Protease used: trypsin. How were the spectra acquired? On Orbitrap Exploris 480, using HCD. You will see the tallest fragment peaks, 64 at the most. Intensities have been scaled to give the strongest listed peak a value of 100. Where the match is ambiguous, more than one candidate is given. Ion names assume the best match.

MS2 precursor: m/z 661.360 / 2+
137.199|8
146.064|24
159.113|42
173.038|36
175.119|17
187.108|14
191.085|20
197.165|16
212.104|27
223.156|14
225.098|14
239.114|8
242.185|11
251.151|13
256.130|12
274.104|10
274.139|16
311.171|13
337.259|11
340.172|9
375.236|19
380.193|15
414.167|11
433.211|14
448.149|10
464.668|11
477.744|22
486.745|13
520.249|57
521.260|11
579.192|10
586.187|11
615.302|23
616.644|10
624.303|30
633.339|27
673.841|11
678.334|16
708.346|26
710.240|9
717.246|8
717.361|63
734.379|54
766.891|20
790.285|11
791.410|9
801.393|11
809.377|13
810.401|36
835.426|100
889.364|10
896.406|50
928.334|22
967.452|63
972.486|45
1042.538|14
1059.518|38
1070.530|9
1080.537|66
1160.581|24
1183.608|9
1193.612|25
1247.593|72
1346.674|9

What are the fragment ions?
ion	m/z
y1	175.119
y3	375.236
y6	678.334
y7	809.377
y8	896.406
y9	967.452
y10	1080.537
y11	1193.612
b2	242.185
b3-H2O	337.259

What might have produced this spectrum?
{"KLIASMTSDSLR": "99%"}

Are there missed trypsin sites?
The peptide has 1, after K1.

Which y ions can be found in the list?
y1, y3, y6, y7, y8, y9, y10 and y11.

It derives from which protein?
Coagulation factor XIII A chain (F13a1, Q8BH61), residues 705 to 716.